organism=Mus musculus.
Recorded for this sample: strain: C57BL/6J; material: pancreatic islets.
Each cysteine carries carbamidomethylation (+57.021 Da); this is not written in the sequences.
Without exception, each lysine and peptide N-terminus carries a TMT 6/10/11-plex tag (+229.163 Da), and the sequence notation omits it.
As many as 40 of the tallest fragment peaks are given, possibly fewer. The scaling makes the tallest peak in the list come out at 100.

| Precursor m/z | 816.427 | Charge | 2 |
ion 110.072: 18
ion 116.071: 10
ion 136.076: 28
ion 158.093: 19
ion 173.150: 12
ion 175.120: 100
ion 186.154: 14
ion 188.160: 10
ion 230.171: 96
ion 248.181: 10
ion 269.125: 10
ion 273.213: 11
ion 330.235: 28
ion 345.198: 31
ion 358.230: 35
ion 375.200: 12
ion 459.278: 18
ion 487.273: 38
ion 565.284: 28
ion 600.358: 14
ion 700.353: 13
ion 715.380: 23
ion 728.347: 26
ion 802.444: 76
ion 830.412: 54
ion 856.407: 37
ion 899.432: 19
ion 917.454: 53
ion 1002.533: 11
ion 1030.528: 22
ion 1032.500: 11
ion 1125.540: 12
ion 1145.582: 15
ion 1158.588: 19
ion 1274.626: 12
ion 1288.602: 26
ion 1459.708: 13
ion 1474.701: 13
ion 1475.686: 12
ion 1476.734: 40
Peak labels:
158.093 y1-NH3
175.120 y1
230.171 whole tag
330.235 a1
358.230 b1
375.200 y3
459.278 a2
487.273 b2
600.358 b3
715.380 b4
802.444 y7
830.412 b5
899.432 b6-H2O
1002.533 a7
1030.528 b7
1032.500 y9
1145.582 y10
1158.588 b8
1274.626 y11
Peptide candidates:
#1 QELN[Deamidated]DSLQVAER - 99%
Share of listed intensity explained: 59%
Observed mass: 1630.839 Da